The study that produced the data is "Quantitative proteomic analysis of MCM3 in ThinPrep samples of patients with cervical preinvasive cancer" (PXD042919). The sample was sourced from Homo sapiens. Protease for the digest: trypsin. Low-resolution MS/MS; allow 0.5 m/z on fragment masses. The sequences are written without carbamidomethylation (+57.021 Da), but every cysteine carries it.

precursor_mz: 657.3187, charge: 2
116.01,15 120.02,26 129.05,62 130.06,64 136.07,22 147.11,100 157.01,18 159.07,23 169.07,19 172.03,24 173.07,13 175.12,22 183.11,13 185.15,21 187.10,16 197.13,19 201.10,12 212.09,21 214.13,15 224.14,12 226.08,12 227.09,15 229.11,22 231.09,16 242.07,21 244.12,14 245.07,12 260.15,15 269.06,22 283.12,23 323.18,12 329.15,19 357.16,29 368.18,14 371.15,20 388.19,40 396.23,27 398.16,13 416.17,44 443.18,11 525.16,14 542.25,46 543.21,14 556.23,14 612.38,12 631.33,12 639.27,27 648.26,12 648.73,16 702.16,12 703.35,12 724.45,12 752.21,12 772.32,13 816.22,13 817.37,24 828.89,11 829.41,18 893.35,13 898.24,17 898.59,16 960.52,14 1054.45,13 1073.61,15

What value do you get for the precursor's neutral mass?
1312.623 Da, found by subtracting 1.00728 from the m/z and multiplying the difference by 2.

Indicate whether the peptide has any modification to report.
No, none.

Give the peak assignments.
147.11 = y1+ +Q | 260.15 = y2+ +I | 542.25 = y6+ | 702.16 = y7+ +C | 212.09 = b3+ +GGP | 269.06 = b4+ +G | 416.17 = b5+ +F | 612.38 = b7+ +PV | 772.32 = b8+ +C | 1054.45 = b12+ | 129.05 = y1-H2O+ | 130.06 = y1-NH3+ | 357.16 = y4-NH3+ | 398.16 = b5-H2O+ | 388.19 = a5+ | 648.26 = parent-H2O++ | 120.02 = imm(F) | 543.21 = y6+ isotope

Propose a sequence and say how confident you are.
GGPGFPVCPAGGIQ
Estimated confidence: 99%

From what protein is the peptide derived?
Keratin, type II cytoskeletal 4 (KRT4, P19013), residues 97 to 110.

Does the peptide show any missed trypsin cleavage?
Missed cleavages: none.

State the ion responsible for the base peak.
Identity of m/z 147.11: y1+ - the last residue (Q), charge 1+.

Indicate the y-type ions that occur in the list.
y1, y2, y6 and y7.